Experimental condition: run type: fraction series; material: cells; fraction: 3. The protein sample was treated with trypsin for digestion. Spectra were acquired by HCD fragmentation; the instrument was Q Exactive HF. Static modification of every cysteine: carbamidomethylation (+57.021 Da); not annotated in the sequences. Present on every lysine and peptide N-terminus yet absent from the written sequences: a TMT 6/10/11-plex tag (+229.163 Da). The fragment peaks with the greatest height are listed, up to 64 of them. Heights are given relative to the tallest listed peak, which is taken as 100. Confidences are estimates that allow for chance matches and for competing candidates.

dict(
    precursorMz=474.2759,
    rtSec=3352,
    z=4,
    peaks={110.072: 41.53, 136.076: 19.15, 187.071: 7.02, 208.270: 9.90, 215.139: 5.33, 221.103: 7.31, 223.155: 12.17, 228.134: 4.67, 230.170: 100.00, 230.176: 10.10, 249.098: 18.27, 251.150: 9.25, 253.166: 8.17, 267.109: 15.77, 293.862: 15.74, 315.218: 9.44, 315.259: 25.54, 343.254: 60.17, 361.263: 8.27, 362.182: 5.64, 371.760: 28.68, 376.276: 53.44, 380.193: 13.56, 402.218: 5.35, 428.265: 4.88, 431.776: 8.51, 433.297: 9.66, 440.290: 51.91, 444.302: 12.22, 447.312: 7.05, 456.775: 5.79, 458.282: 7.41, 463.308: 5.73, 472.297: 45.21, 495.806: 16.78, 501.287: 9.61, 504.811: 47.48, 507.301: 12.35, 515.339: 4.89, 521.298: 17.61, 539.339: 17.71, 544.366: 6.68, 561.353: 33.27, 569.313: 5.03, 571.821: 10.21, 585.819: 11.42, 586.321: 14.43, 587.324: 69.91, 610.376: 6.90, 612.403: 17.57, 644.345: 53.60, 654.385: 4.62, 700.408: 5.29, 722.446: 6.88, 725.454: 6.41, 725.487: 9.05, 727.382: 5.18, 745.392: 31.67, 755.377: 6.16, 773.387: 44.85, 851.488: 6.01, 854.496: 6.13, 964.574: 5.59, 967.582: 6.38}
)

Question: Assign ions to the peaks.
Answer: 110.072 imm H; 187.071 GE internal; 223.155 HI-CO internal; 230.170 intact tag; 249.098 EH-H2O internal; 251.150 HI internal; 267.109 EH internal; 293.862 y5(3+); 315.218 y3(2+); 315.259 a1; 343.254 b1; 362.182 LEH-H2O internal; 371.760 y4(2+); 376.276 y1; 380.193 LEH internal; 431.776 y5-NH3(2+); 440.290 y5(2+); 444.302 a2; 472.297 b2; 495.806 y6-H2O(2+); 504.811 y6(2+); 561.353 y7(2+); 569.313 b3-H2O; 587.324 b3; 612.403 y3-NH3; 644.345 b4; 654.385 y9(2+); 725.487 y4-NH3; 745.392 a5; 755.377 b5-H2O; 773.387 b5

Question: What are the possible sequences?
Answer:
1. LEN(deam)GELEHIRPK [99%]

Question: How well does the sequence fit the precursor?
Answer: m/z calculated: 474.2754. Resulting error: +1.0 ppm.

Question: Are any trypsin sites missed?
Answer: Count: 0.

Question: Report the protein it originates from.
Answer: Platelet-activating factor acetylhydrolase IB subunit alpha1 (PAFAH1B3, Q15102), residues 84 to 95.

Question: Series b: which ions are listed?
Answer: b1, b2, b3, b4 and b5.